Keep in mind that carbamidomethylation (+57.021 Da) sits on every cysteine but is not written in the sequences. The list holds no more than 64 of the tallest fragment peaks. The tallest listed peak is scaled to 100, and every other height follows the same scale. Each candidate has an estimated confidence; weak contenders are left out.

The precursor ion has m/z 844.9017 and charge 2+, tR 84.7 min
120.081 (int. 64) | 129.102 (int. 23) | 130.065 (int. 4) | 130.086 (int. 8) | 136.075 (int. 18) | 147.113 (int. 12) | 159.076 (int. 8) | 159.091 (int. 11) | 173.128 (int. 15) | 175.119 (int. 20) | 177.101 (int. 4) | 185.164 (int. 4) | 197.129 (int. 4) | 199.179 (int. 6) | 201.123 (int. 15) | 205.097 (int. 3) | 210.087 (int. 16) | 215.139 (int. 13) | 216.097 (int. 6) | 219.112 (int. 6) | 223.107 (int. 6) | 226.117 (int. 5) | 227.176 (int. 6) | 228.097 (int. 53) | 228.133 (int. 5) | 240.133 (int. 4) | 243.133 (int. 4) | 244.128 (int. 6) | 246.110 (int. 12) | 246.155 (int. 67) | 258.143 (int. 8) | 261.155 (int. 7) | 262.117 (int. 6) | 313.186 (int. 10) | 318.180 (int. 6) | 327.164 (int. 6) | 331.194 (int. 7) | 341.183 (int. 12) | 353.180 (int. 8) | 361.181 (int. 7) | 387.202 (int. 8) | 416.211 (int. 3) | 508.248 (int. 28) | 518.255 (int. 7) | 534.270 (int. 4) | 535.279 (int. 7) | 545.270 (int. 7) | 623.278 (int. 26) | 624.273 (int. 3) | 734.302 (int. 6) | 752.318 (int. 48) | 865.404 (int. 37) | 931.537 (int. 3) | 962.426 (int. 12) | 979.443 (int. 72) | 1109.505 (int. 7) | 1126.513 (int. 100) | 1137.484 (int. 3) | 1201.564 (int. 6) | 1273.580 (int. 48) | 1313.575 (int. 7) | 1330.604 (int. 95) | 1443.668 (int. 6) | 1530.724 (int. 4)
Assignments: 175.119 -> y1; 246.155 -> y2; 361.181 -> y3; 508.248 -> y4; 623.278 -> y5; 752.318 -> y6; 865.404 -> y7; 979.443 -> y8; 1126.513 -> y9; 1273.580 -> y10; 1330.604 -> y11; 1530.724 -> y13; 159.076 -> b2; 246.110 -> b3; 416.211 -> b5; 734.302 -> y6-18; 962.426 -> y8-17; 1313.575 -> y11-17; 228.097 -> b3-18; 341.183 -> b4-18; 545.270 -> b6-18; 173.128 -> internal SL-28; 177.101 -> internal GF-28; 201.123 -> internal SL; 205.097 -> internal GF; 215.139 -> internal LE-28; 228.133 -> internal NL; 240.133 -> internal SLG-18; 243.133 -> internal LE; 258.143 -> internal SLG; 262.117 -> internal FN; 318.180 -> internal LGF; 120.081 -> imm(F)
Top hit: ASSLGFFNLEDFDAR
Certainty: 99%
Chemical formula: C76H109N19O25
Calculated mass: 1687.7842 Da
Share of listed intensity explained: 78%
Cleavages seen: 13 of 14
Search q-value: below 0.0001

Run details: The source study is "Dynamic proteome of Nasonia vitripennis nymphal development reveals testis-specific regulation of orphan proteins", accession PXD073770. Taxon: Nasonia vitripennis. The digesting enzyme was trypsin. The mass spectrometer used for acquisition was Q Exactive HF.